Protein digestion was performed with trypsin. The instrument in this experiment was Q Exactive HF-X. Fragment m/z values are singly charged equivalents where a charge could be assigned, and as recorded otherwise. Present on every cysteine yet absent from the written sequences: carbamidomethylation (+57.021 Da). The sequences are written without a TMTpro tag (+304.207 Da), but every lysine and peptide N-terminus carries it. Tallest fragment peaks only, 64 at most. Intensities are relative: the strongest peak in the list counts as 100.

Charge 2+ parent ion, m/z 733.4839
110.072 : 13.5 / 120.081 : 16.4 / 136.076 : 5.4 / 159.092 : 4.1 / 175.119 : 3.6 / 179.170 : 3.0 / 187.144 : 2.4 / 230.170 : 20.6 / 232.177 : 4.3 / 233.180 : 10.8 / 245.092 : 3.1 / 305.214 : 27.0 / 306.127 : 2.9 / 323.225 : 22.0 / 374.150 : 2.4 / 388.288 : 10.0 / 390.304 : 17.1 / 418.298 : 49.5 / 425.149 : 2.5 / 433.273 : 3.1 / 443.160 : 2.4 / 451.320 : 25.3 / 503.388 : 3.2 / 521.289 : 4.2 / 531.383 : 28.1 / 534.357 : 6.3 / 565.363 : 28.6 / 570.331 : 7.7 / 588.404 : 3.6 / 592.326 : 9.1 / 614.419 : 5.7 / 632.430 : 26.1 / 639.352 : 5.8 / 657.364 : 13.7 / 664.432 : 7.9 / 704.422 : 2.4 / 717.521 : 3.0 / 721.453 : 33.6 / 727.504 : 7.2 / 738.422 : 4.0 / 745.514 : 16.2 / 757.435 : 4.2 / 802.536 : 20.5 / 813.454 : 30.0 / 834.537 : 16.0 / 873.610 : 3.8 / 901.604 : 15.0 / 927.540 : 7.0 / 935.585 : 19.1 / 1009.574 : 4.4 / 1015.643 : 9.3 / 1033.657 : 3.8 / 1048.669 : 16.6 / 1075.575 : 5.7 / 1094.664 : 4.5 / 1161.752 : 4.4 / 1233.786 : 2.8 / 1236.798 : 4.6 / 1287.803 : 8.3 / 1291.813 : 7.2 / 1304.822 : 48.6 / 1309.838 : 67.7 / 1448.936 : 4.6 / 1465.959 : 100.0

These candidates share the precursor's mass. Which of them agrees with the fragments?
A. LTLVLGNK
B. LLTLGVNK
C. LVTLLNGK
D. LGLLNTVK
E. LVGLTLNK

Best fit: B

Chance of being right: 0.99
Fragment annotation:
- 305.214: cleaved tag
- 390.304: a1
- 418.298: b1
- 451.320: y1
- 503.388: a2
- 531.383: b2
- 565.363: y2
- 614.419: b3-18
- 632.430: b3
- 664.432: y3
- 704.422: y4-17
- 717.521: a4
- 721.453: y4
- 727.504: b4-18
- 745.514: b4
- 802.536: b5
- 834.537: y5
- 873.610: a6
- 901.604: b6
- 935.585: y6
- 1015.643: b7
- 1048.669: y7
- 1465.959: prec